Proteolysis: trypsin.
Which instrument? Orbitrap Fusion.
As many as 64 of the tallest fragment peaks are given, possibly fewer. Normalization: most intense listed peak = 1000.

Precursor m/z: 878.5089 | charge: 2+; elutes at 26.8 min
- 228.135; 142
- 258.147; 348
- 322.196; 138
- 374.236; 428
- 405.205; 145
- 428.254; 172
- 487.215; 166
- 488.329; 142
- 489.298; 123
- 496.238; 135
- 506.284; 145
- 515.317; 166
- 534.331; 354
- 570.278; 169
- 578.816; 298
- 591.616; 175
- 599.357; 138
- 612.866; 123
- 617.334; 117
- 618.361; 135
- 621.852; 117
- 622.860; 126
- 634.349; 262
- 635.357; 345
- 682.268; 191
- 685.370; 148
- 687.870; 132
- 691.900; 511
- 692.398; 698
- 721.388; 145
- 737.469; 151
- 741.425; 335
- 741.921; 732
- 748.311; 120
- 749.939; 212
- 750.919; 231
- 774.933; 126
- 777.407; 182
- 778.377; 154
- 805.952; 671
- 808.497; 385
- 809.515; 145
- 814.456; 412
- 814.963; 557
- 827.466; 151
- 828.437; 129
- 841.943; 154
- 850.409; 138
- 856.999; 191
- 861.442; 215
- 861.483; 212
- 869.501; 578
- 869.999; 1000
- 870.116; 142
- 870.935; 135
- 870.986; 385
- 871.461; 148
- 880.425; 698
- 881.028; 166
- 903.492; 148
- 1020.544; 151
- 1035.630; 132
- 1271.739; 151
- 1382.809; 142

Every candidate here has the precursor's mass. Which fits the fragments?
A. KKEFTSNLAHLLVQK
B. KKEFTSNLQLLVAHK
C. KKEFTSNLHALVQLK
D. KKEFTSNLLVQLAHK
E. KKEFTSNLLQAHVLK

(A)
In terms of matched b and y ions, the counts are 11 for A, 5 for B, 7 for C, 5 for D and 5 for E.

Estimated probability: 99%
Peak labels: 374.236 y3 +VQK | 737.469 y6 +HLL | 808.497 y7 +A | 1035.630 y9 +NL | 814.456 y14(2+) | 634.349 b5 | 721.388 b6 +S | 578.816 b10(2+) | 635.357 b11(2+) +L | 691.900 b12(2+) +L | 741.425 b13(2+) +V | 258.147 y2-NH3 | 805.952 y14-NH3(2+) | 617.334 b5-NH3 | 869.501 precursor-H2O(2+) | 869.999 precursor-NH3(2+) | 692.398 b12(2+) 13C | 814.963 y14(2+) 13C